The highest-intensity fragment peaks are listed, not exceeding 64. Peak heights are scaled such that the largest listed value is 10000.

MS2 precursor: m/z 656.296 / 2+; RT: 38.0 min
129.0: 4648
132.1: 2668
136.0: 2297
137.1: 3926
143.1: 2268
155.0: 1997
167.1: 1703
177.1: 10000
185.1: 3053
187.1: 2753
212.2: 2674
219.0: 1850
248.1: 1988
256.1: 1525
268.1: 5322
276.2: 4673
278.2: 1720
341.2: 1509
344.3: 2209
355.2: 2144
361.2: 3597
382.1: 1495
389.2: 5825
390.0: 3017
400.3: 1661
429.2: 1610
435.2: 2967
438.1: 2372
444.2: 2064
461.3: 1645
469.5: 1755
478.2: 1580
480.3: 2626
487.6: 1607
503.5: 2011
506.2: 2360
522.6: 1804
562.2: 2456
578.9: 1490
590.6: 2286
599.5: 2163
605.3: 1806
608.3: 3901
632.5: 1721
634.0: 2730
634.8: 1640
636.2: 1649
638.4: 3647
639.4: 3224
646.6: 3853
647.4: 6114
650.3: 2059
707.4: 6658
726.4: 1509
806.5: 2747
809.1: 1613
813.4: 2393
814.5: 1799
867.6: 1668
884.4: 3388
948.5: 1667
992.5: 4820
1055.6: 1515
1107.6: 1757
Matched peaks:
177.1 a1
278.2 y2
435.2 b3
478.2 a4
480.3 y4
506.2 b4
605.3 b5
608.3 y5
647.4 prec-H2O++
707.4 y6
806.5 y7
992.5 y9
1107.6 y10
Hits:
- (cam)-FDDAVVQSDMK (probable, 85%)
- something unlisted (outside chance, 15%)
Explained intensity: 28%
Bonds covered: 8 of 10
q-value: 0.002
From protein: Heat shock cognate 71 kDa protein (HSPA8, P11142)
Order taken from the database: S8-D9, M10-K11

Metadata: The sample derives from Homo sapiens. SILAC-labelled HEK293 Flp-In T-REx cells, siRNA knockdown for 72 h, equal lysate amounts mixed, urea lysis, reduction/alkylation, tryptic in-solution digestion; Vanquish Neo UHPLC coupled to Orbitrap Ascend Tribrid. Conditions of this sample: strain: HEK293 Flp-In T-REx; material: whole cell lysate; medium: SILAC DMEM high glucose with 10% dialyzed FBS; time: 72 h after siRNA transfection; silac mix: TRABD siRNA versus non-targeting siRNA. Cleavage enzyme: trypsin. Mass spectrometer Orbitrap Ascend, fragmentation HCD. Fragment masses are of low resolution, good to about 0.5 m/z.